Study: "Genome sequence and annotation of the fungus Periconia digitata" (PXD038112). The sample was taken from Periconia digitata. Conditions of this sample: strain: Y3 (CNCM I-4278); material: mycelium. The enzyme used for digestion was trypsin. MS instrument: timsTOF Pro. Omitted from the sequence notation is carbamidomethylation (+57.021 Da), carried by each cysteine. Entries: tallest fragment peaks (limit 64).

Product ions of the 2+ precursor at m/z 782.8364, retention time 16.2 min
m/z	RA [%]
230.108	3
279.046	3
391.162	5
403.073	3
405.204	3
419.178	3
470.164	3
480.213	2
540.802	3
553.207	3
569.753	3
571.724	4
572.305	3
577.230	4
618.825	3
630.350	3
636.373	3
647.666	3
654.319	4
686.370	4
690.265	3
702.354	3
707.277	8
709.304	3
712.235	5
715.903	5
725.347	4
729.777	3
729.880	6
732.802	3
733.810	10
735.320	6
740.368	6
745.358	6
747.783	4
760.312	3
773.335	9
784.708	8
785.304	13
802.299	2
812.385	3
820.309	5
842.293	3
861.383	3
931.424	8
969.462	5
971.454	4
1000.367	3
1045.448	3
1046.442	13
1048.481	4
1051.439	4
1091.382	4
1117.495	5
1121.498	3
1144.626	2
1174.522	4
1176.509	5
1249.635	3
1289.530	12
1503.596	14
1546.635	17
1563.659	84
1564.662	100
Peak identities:
  391.162 b3
  630.350 y6
  709.304 y14++
  745.358 y7
  802.299 b8-H2O
  820.309 b8
  931.424 y9
  1117.495 y11
  1174.522 y12
  1289.530 y13
  1564.662 precursor
Possible peptides:
  FQDGADADDDVTAPK [high, 90%]
Mods: none
Error: -6.8 ppm
Explained intensity: 32%
Cleavages seen: 7 of 14
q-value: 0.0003
Taxon: Periconia digitata
Residues whose order the peaks leave open: A5-D6, A7-D8, D10-K15